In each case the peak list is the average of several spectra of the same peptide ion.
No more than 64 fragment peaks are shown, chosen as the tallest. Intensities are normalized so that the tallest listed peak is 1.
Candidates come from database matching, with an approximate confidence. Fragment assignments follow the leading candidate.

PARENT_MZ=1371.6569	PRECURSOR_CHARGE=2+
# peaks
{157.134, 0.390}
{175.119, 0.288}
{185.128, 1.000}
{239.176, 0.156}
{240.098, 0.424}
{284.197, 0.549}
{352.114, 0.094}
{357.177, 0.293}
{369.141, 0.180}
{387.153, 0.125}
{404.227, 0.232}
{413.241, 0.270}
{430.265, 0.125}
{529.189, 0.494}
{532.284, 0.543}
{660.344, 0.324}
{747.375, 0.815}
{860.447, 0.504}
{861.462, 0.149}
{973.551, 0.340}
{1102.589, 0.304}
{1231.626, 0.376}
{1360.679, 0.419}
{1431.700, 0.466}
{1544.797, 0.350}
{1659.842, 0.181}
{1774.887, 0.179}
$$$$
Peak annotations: 175.119 -> y1; 404.227 -> y3; 532.284 -> y5; 660.344 -> y6; 747.375 -> y7; 860.447 -> y8; 973.551 -> y9; 1102.589 -> y10; 1231.626 -> y11; 1360.679 -> y12; 1431.700 -> y13; 1544.797 -> y14; 1659.842 -> y15; 185.128 -> b2; 284.197 -> b3; 413.241 -> b4; 157.134 -> a2; 357.177 -> internal VEQ; 369.141 -> internal EQE-H2O; 387.153 -> internal EQE; 529.189 -> internal PSDND; 861.462 -> y8 isotope
Match: ALVEQEPSDNDLAEEELLSQGATQR
Estimated confidence: near certain, 99%
Mods: none
Explained intensity: 90%
Bond coverage: 16 of 24
Protein match: RNA polymerase sigma factor RpoS (rpoS, P13445)
Residues the ladder does not order: A1-L2, Q5-N10, G21-A22, T23-Q24

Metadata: The specimen is from Escherichia coli. The fragmentation method was HCD.